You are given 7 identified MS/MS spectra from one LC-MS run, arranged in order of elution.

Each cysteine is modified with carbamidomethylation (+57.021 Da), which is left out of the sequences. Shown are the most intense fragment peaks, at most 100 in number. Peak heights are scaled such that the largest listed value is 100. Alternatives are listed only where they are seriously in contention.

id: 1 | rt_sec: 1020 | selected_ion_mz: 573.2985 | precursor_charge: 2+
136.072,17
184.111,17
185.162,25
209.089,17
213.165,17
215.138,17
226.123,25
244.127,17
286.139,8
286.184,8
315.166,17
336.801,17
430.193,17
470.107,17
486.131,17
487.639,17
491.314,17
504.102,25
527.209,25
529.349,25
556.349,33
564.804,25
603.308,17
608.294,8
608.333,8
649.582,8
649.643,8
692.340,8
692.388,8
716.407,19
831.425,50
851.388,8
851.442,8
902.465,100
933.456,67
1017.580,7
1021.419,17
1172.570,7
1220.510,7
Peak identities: 226.12 (b2-H2O); 244.13 (b2); 315.17 (b3); 430.19 (b4); 716.41 (y6); 831.43 (y7); 902.47 (y8)
Putative peptide: DKADLNNISR
How sure: 0.90
Lower-ranked matches: none found
Monoisotopic mass: 1144.5836 Da
Matched intensity: 32%
From protein: Serine/threonine-protein kinase (CEY00_Acc26871, A0A2R6PUT8)
Taxon: Actinidia chinensis

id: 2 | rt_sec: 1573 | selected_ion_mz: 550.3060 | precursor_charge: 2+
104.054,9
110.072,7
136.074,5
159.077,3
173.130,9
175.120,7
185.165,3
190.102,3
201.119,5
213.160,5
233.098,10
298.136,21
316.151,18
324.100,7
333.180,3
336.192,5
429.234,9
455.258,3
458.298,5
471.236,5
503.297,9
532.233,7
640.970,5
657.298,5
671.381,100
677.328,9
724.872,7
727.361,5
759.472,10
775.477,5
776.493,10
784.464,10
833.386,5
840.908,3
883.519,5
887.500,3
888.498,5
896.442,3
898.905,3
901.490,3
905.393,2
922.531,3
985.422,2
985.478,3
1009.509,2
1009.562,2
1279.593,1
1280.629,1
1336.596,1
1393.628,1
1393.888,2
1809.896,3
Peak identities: 159.08 (SA internal); 175.12 (y1); 185.17 (VL-CO internal); 213.16 (VL internal); 298.14 (b3-H2O); 316.15 (b3); 336.19 (y7++); 429.23 (b4); 503.30 (y5); 671.38 (y7); 784.46 (y8); 883.52 (y9)
Putative peptide: ESVLPAAVSAR
How sure: 0.99
Lower-ranked matches: none found
Monoisotopic mass: 1098.6033 Da
Matched intensity: 51%

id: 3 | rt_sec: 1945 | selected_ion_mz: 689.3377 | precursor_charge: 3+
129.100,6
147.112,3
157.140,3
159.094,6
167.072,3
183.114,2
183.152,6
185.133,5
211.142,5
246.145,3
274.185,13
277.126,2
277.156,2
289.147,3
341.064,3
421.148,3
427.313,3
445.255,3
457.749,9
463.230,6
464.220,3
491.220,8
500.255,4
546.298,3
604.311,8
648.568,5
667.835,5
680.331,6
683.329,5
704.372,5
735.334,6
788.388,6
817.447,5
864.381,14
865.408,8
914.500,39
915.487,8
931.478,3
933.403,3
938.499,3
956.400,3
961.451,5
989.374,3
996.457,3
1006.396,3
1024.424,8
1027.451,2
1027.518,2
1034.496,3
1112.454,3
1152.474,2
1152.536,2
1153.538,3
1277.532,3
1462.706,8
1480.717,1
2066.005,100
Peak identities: 274.19 (y2); 457.75 (y8++); 463.23 (a4); 491.22 (b4); 604.31 (b5); 683.33 (precursor-H2O+++); 788.39 (y13++); 817.45 (y7); 864.38 (b7); 914.50 (y8); 1006.40 (b8-H2O); 1024.42 (b8); 1152.54 (b9); 1462.71 (y12); 2066.01 (precursor)
Putative peptide: [-17.0265]-QIEHLMECKPLTEAEVR
How sure: 0.90
Lower-ranked matches: none found
Monoisotopic mass: 2064.9972 Da
Matched intensity: 60%

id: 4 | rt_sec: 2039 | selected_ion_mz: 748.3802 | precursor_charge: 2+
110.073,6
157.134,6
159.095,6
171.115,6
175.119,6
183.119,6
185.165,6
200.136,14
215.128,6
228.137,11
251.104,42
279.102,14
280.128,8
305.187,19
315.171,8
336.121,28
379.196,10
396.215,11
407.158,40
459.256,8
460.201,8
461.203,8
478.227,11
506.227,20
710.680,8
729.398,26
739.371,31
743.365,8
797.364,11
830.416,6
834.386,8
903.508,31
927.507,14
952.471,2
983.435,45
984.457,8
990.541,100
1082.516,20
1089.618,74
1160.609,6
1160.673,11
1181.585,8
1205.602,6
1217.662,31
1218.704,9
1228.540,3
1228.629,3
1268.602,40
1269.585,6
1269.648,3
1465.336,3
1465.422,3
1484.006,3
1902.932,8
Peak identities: 171.12 (AV internal); 228.14 (GAV internal); 251.10 (a2); 279.10 (b2); 305.19 (y3); 336.12 (b3); 407.16 (b4); 506.23 (b5); 739.37 (precursor-H2O++); 903.51 (y9); 990.54 (y10); 1089.62 (y11); 1160.67 (y12); 1217.66 (y13)
Putative peptide: DYGAVSSDVALLASK
How sure: 0.90
Lower-ranked matches: none found
Monoisotopic mass: 1494.7566 Da
Matched intensity: 54%
From protein: Xaa-Pro aminopeptidase (CEY00_Acc00967, A0A2R6S2G8)
Taxon: Actinidia chinensis

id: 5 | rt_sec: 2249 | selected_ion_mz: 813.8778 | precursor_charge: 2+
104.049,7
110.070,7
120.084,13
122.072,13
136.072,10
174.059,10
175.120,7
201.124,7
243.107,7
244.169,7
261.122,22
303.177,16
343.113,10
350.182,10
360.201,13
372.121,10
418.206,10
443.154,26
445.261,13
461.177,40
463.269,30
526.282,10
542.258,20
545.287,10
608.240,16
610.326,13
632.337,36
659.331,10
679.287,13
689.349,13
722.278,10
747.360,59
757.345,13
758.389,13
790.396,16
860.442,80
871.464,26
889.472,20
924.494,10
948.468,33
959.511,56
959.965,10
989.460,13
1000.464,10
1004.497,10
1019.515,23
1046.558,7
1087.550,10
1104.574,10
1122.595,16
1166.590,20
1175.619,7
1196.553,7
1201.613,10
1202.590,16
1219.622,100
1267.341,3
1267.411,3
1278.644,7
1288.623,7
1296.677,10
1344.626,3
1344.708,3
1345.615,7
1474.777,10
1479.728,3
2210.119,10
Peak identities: 174.06 (b1); 175.12 (y1); 303.18 (y2); 372.12 (b3-H2O); 418.21 (y3); 443.15 (b4-H2O); 461.18 (b4); 608.24 (b5); 632.34 (y5); 679.29 (b6); 790.40 (y7); 948.47 (y9); 1019.52 (y10); 1166.59 (y11); 1219.62 (y12-H2O)
Putative peptide: [+42.0106]-MESAFASASAITDQR
How sure: 0.99
Lower-ranked matches: none found
Monoisotopic mass: 1625.7355 Da
Matched intensity: 34%

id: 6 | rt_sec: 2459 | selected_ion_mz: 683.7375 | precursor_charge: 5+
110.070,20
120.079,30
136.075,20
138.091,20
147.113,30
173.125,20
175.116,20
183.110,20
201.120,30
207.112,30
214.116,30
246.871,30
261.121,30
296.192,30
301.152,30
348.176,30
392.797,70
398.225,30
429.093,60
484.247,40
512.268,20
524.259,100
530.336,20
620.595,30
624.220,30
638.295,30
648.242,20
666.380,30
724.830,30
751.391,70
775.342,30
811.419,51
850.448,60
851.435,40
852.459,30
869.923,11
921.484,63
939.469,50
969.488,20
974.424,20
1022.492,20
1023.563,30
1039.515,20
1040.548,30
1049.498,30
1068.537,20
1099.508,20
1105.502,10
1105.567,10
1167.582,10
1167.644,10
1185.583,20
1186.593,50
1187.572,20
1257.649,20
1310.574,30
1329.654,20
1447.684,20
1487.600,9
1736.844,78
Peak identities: 110.07 (imm H); 120.08 (imm F); 136.08 (imm Y); 175.12 (y1); 201.12 (a2); 484.25 (b5); 524.26 (y4); 638.30 (y5); 751.39 (y6); 850.45 (y7); 869.92 (y16-H2O++); 921.48 (y8); 1022.49 (b10-NH3); 1039.52 (b10); 1167.58 (b11); 1185.58 (y10)
Putative peptide: LDPASWGVNVQPYSGSPANFAAYTAVLNPHDR
How sure: 0.90
Lower-ranked matches: none found
Monoisotopic mass: 3413.6429 Da
Matched intensity: 31%
From protein: Serine hydroxymethyltransferase (CEY00_Acc00145, A0A2R6S042)
Taxon: Actinidia chinensis

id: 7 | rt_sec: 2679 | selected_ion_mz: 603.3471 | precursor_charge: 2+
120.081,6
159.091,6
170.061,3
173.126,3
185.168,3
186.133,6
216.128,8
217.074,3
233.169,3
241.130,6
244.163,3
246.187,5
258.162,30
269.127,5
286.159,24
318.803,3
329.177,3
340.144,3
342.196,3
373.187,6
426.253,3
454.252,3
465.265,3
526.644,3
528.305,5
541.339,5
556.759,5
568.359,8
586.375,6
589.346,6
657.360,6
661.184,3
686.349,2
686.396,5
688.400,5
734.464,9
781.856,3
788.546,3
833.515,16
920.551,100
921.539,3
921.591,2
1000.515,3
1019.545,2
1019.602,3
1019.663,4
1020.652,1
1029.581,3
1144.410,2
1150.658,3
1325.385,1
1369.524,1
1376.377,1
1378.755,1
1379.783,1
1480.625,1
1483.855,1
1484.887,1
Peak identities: 120.08 (imm F); 159.09 (imm W); 258.16 (a2); 286.16 (b2); 373.19 (b3); 454.25 (b4-H2O); 833.52 (y7); 920.55 (y8); 1019.60 (y9)
Putative peptide: WVSVIDLFVK
How sure: 0.90
Lower-ranked matches: none found
Monoisotopic mass: 1204.6856 Da
Matched intensity: 53%
From protein: Proteasome activator subunit like (CEY00_Acc26002, A0A2R6PQA5)
Taxon: Actinidia chinensis

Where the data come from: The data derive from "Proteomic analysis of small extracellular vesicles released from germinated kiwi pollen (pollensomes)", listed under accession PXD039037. The sample was prepared from Actinidia chinensis. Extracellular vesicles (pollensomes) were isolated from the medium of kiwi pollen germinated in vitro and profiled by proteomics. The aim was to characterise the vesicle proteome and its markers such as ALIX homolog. The sample: material: extracellular vesicles from pollen; treatment: germinated pollen; medium: germination medium (10% sucrose, boric acid, calcium nitrate). The proteins underwent trypsin digestion. MS instrument: TripleTOF 6600.